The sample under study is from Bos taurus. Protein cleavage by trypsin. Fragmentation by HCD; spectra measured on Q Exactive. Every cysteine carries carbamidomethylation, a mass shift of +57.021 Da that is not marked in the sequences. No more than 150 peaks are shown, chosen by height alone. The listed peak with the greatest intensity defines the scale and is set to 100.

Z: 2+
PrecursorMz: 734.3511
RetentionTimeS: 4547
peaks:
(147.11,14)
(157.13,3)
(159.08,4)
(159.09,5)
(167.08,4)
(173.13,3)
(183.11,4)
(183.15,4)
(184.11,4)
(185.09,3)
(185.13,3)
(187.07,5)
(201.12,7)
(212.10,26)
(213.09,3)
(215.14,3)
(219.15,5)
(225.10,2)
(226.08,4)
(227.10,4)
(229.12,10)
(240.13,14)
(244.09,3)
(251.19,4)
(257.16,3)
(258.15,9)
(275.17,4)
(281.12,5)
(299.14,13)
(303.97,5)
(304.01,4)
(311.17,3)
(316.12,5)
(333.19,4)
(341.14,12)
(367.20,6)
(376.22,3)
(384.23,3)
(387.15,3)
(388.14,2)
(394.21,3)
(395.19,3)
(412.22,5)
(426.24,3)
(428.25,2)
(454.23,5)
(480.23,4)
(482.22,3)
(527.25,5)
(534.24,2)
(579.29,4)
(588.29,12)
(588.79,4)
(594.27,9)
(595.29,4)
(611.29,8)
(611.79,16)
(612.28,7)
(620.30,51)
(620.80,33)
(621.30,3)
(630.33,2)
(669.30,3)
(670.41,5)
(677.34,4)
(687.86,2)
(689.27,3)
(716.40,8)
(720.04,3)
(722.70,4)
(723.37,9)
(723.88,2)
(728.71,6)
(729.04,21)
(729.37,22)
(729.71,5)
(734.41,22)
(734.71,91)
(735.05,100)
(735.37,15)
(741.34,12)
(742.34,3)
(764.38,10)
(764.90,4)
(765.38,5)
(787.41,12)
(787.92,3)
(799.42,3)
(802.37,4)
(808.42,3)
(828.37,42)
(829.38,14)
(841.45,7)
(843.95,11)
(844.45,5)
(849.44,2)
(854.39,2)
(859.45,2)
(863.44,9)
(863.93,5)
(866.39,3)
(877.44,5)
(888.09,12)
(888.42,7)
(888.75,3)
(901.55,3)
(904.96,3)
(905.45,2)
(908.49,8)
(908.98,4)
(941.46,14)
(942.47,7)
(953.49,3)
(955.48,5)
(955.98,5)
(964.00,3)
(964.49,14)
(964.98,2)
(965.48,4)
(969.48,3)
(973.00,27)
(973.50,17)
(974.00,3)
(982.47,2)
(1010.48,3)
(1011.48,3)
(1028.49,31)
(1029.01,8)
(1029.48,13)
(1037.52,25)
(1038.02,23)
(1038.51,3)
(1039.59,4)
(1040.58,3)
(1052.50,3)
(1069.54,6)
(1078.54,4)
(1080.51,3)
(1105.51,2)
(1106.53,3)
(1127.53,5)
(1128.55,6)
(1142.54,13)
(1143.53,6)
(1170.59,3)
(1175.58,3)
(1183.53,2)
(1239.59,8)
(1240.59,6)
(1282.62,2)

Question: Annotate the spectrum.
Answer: 147.11 = y1, 333.19 = y2, 480.23 = y3, 594.27 = y4, 741.34 = y5, 828.37 = y6, 941.46 = y7, 1028.49 = y8, 1142.54 = y9, 1239.59 = y10, 620.30 = y10++, 229.12 = b2, 527.25 = b5, 964.49 = y8-CH4SO, 1010.48 = y8-H2O, 1175.58 = y10-CH4SO, 588.29 = y10-CH4SO++, 611.29 = y10-H2O++, 611.79 = y10-NH3++, 669.30 = y11-NH3++, 201.12 = a2, 281.12 = PNS-H2O internal, 299.14 = PNS internal, 412.22 = PNSL internal, 159.09 = immonium W, 588.79 = y10-CH4SO++ isotope, 620.80 = y10++ isotope, 621.30 = y10++ 2nd isotope, 742.34 = y5 isotope, 829.38 = y6 isotope, 942.47 = y7 isotope, 965.48 = y8-CH4SO isotope, 1011.48 = y8-H2O isotope, 1240.59 = y10 isotope

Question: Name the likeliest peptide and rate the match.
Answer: IDPNSLSFNM(ox)WK
Match confidence: secure

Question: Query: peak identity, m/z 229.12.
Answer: The ion b2 gives the peak at m/z 229.12; it corresponds to the first 2 residues (ID), charge 1+.

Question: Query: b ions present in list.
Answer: b2 and b5.

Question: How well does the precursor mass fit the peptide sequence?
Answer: Theoretical m/z 734.3505; mass error +0.8 ppm.

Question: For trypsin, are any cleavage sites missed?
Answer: Zero.